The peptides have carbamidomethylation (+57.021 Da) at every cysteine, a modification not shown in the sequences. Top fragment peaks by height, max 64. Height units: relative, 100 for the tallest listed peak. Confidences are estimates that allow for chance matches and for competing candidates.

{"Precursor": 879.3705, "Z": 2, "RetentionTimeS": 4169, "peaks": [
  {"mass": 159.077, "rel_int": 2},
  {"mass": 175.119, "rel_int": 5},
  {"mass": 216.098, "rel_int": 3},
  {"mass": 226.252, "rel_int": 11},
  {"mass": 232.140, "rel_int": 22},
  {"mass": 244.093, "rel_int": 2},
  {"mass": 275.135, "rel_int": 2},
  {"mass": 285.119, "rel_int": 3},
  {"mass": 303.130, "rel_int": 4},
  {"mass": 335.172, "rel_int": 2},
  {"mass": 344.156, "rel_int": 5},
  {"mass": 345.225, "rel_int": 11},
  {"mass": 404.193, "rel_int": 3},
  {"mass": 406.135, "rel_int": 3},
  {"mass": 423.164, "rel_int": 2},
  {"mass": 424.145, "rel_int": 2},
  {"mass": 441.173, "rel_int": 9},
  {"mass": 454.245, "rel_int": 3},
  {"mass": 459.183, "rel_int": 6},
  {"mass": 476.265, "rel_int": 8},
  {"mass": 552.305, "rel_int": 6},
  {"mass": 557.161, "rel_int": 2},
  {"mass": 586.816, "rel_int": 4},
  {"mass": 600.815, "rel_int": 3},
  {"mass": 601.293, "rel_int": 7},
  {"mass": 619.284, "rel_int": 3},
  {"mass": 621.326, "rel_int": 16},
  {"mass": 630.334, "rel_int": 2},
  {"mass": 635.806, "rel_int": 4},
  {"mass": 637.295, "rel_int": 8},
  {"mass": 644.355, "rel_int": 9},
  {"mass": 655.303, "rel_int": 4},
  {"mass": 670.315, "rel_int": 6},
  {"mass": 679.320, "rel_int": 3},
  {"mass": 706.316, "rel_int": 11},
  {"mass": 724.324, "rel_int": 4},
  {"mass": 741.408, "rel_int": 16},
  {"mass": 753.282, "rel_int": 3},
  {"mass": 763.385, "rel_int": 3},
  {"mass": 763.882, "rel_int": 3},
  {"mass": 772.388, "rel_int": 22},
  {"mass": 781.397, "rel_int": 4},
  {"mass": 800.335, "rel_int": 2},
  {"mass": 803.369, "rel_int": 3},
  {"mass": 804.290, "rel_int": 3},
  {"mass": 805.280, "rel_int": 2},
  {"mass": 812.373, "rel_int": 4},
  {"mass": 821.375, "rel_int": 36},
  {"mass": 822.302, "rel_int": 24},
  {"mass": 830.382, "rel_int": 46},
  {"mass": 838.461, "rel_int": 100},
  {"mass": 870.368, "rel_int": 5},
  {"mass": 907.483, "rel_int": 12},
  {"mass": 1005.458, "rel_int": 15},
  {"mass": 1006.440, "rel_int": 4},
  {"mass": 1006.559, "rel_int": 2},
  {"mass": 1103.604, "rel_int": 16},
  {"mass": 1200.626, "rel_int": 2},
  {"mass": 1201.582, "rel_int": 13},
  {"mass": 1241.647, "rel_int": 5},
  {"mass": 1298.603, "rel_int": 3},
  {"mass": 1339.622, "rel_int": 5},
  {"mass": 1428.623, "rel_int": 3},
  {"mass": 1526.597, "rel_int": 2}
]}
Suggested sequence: TGGSSS(ph)PVS(ph)PPPAMIGR - 90%; or TGGSS(ph)SPVS(ph)PPPAMIGR - 5%
Molecular formula: C67H114N20O29P2S | Theoretical neutral mass: 1756.7257 Da | Explained intensity: 65% | Bond coverage: 12 of 16 | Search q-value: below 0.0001 | Neutral mass: 1756.726 Da | Residues the ladder does not order: T1-G2, S5-S6, P7-V8, P12-A13
What each peak is (top candidate):
- b2, 159.077
- y1, 175.119
- b3, 216.098
- y2, 232.140
- a4, 275.135
- b4-H2O, 285.119
- b4, 303.130
- y3, 345.225
- y9-H3PO4^2, 454.245
- b6-H3PO4, 459.183
- y4, 476.265
- y11-H3PO4^2, 552.305
- b6, 557.161
- y11^2, 601.293
- y12-H3PO4^2, 635.806
- y6, 644.355
- b8-H3PO4, 655.303
- y13-H3PO4^2, 679.320
- y7, 741.408
- b8, 753.282
- y15^2, 800.335
- b9-H3PO4, 822.302
- parent-H3PO4^2, 830.382
- y8, 838.461
- parent-H2O^2, 870.368
- y9-H3PO4, 907.483
- y9, 1005.458
- y10-H3PO4, 1006.559
- y11-H3PO4, 1103.604
- y11, 1201.582
- b15-H3PO4, 1428.623
- b15, 1526.597

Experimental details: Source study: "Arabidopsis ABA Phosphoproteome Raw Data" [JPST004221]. The material is from Arabidopsis thaliana. Recorded for this sample: strain: Col-0; genotype: wild type; material: root; treatment: abscisic acid (ABA); dose: 50 µM; time: 0 min; extract: phosphopeptide enrichment (HAMMOC). Proteins were digested with trypsin. Acquired on Q Exactive with HCD.